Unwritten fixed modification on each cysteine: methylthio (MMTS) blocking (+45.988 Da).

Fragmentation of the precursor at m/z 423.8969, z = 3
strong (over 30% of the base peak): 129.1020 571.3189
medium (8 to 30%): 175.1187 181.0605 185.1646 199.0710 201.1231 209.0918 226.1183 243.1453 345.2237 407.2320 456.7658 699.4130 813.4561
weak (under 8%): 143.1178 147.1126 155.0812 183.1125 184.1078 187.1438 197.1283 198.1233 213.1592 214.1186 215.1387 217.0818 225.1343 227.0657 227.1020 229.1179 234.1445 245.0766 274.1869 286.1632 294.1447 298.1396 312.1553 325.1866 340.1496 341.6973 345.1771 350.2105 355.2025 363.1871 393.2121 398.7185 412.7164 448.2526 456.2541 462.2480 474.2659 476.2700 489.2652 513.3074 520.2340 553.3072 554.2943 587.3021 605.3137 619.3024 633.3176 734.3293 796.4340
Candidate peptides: {"EDLVNKPEAVR": 0.99}
Formula: C54H92N16O19; Calculated monoisotopic mass: 1268.6725 Da; Share of listed intensity explained: 61%; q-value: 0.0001; Source protein: Elongation factor Ts, mitochondrial (EFTS, A0A176WAV9); Position in protein: 1115-1125; Residues whose order the peaks leave open: E1-D2
Assigned peaks: 571.3189 [y5] | 209.0918 [int(PE-H2O)] | 407.2320 [y7++] | 175.1187 [y1] | 813.4561 [y7] | 456.7658 [y8++] | 345.2237 [y3] | 201.1231 [int(DL-CO)] | 243.1453 [int(NK)] | 185.1646 [int(LV-CO)] | 699.4130 [y6] | 286.1632 [y5++] | 350.2105 [y6++] | 474.2659 [y4] | 227.0657 [b2-H2O] | 245.0766 [b2] | 217.0818 [a2] | 229.1179 [int(DL)] | 448.2526 [y8-NH3++] | 214.1186 [int(VN)] | 274.1869 [y2] | 341.6973 [y6-NH3++] | 513.3074 [y9++] | 456.2541 [y4-H2O] | 298.1396 [int(PEA)] | 340.1496 [b3-H2O] | 213.1592 [int(LV)] | 554.2943 [y5-NH3] | 553.3072 [y5-H2O] | 227.1020 [int(PE)]

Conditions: Sample source (organism): Marchantia polymorpha. Cleaved with trypsin. Mass spectrometer: Orbitrap Exploris 480. Fragmentation method: HCD.